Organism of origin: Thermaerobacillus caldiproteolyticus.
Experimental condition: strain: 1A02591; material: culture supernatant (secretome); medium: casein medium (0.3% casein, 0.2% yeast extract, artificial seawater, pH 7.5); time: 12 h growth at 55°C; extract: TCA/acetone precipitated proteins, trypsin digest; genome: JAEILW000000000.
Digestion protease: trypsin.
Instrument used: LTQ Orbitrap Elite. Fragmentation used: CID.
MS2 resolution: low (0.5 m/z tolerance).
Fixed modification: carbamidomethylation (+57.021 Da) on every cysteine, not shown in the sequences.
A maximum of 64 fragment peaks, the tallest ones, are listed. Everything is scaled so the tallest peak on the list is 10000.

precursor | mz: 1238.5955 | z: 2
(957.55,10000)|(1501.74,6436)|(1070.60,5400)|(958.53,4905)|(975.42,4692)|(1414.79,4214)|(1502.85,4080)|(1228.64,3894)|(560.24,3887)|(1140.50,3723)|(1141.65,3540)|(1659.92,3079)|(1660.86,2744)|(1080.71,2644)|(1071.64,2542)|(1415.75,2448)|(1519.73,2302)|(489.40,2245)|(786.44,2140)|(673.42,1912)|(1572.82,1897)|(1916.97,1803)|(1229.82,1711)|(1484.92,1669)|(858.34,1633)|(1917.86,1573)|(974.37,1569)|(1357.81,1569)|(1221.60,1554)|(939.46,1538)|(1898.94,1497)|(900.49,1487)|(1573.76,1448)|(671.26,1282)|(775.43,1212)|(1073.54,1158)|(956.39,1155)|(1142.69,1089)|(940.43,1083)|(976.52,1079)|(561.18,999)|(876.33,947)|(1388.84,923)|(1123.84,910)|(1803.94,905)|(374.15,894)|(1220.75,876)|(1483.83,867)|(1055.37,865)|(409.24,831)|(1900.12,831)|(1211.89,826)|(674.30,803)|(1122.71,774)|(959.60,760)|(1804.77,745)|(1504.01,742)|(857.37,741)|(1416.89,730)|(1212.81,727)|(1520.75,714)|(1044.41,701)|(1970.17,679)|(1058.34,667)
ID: ETITDEQSASGESALGNLIADAQR (confidence 0.99)
Calculated mass: 2475.1725 Da; Error: +1.6 ppm; Explained intensity: 71%; Cleavages seen: 14 of 23; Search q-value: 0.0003; Protein: 5'-nucleotidase (HNR31_002653, A0A7W0C0T8); Measured neutral mass: 2475.176 Da
Explained peaks: 374.15 -> y3; 489.40 -> y4; 560.24 -> b5 or y5; 671.26 -> b6-H2O; 673.42 -> y6; 674.30 -> y6 M+1; 786.44 -> y7; 876.33 -> a8; 900.49 -> y8; 939.46 -> y9-H2O; 940.43 -> y9-H2O M+1; 957.55 -> y9; 958.53 -> y9 M+1; 975.42 -> b9; 976.52 -> b9 M+1; 1044.41 -> b10-H2O; 1070.60 -> y10; 1071.64 -> y10 M+1; 1123.84 -> y22++; 1228.64 -> y12; 1357.81 -> y13; 1414.79 -> y14; 1415.75 -> y14 M+1; 1483.83 -> y15-H2O; 1501.74 -> y15; 1502.85 -> y15 M+1; 1519.73 -> b15; 1520.75 -> b15 M+1; 1572.82 -> y16; 1573.76 -> y16 M+1; 1659.92 -> y17; 1660.86 -> y17 M+1; 1803.94 -> b18; 1804.77 -> b18 M+1; 1898.94 -> b19-H2O or y19-H2O; 1916.97 -> y19 or b19